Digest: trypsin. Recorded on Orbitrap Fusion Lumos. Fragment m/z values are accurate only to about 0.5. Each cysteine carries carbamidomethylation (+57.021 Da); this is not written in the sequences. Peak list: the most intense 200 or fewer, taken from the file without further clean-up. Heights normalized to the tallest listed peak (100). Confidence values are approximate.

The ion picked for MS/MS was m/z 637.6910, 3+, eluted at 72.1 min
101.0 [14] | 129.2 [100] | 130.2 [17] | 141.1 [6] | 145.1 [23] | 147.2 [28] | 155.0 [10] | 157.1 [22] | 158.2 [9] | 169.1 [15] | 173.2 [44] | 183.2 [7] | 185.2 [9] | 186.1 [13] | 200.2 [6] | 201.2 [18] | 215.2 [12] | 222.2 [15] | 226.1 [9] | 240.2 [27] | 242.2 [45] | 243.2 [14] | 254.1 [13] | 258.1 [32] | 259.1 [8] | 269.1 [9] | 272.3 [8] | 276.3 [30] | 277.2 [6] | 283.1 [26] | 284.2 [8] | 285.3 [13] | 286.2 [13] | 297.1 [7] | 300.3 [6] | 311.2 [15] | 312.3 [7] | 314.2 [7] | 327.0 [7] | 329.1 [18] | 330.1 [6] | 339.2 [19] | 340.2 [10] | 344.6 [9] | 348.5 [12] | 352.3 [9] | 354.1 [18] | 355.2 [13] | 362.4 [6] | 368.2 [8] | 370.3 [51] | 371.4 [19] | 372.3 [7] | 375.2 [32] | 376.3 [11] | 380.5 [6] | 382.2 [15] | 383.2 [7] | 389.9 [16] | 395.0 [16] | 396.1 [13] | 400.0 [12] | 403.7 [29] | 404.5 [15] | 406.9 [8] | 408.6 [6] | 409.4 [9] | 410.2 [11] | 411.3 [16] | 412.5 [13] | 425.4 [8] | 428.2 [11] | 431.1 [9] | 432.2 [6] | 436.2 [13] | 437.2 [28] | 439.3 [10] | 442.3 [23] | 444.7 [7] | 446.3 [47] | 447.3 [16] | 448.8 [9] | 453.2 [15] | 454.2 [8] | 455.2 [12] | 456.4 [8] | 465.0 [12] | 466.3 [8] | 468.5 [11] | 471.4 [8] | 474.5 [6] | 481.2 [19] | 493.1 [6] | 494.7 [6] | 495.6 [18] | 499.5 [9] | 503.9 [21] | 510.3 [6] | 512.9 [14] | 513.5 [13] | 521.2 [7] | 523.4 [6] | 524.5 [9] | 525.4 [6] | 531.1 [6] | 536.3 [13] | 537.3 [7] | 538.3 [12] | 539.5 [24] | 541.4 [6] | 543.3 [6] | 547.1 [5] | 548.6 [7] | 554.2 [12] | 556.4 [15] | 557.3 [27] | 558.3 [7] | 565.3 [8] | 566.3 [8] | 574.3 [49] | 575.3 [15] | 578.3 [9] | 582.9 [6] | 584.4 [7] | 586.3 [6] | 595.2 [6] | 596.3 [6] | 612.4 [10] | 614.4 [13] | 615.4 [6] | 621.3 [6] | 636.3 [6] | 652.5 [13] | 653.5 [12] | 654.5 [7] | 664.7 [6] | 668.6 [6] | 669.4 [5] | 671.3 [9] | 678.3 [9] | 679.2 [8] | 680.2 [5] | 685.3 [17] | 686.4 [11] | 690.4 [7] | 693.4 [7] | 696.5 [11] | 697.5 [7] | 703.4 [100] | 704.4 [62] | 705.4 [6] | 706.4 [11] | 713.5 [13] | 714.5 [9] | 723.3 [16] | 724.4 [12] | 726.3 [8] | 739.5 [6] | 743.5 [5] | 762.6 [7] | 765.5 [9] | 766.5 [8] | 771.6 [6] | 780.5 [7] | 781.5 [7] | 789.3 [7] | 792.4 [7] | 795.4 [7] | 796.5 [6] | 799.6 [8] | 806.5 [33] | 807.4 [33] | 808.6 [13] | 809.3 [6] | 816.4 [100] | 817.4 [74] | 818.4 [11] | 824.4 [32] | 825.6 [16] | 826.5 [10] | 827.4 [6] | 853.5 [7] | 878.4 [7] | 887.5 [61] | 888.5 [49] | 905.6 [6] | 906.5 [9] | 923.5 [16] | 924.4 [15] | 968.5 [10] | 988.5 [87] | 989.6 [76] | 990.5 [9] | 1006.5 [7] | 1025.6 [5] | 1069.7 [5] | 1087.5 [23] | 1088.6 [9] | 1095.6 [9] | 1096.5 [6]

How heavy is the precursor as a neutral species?
It is 1910.051 Da, since (m/z − 1.00728) × 3 gives that value.

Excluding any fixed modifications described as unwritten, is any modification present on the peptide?
No, there is none to report.

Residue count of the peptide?
18 residues in total.

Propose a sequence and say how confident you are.
LKQPANATVTAIEQAVEK [0.99]

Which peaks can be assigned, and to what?
129.2 y1-H2O; 703.4 y6; 816.4 y7; 988.5 y9; 887.5 y8; 370.3 b3; 574.3 y5; 446.3 y4; 242.2 b2; 806.5 b8-H2O; 258.1 y2-H2O; 375.2 y3; 824.4 b8; 147.2 y1; 557.3 y5-NH3; 1087.5 y10; 685.3 y6-H2O; 923.5 b9; 447.3 y4 M+1; 723.3 b7 or y14 2+; 575.3 y5 M+1; 512.9 b10 2+; 652.5 b6; 538.3 b5; 376.3 y3 M+1; 428.2 y4-H2O; 1095.6 b11; 1088.6 y10 M+1; 558.3 y5-NH3 M+1; 1096.5 b11 M+1

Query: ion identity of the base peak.
Ion: y1-H2O. m/z: 129.2. Corresponds to the last residue (K), charge 1+ after loss of water.

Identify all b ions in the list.
b2, b3, b5, b6, b8, b9, b10 and b11.

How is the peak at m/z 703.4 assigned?
Ion y6 is the peak at m/z 703.4: the last 6 residues (EQAVEK), charge 1+.